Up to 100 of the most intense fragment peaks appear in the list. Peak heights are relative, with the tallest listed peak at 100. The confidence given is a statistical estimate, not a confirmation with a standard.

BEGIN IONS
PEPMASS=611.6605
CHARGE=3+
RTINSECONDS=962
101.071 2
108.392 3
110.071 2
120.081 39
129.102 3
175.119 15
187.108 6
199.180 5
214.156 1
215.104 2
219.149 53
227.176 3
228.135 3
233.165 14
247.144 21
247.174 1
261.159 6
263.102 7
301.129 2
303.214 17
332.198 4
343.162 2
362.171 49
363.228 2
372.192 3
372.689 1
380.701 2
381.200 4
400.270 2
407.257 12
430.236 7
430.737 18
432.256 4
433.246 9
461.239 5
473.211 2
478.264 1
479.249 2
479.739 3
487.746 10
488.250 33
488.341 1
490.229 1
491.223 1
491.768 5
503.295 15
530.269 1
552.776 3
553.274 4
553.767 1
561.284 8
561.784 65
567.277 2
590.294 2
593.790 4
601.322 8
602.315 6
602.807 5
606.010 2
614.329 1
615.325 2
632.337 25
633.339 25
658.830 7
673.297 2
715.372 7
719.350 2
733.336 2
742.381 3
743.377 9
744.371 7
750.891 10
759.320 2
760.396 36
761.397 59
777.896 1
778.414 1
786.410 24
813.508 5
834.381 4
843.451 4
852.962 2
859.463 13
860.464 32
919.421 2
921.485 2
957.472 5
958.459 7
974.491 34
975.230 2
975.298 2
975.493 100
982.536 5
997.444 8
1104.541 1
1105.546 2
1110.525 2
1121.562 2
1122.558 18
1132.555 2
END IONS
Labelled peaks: nothing assigned
First choice: unknown

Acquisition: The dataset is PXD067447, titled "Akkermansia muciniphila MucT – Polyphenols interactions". Organism: Akkermansia muciniphila ATCC BAA-835. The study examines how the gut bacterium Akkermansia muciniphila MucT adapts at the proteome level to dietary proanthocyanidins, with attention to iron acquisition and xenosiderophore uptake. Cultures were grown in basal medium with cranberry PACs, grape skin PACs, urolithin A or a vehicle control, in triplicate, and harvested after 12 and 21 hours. The sample: strain: MucT (ATCC BAA-835); material: cells; medium: basal medium; treatment: vehicle control; time: 21 h. The enzyme used for digestion was trypsin. MS/MS on Orbitrap Exploris 480, fragmentation by HCD.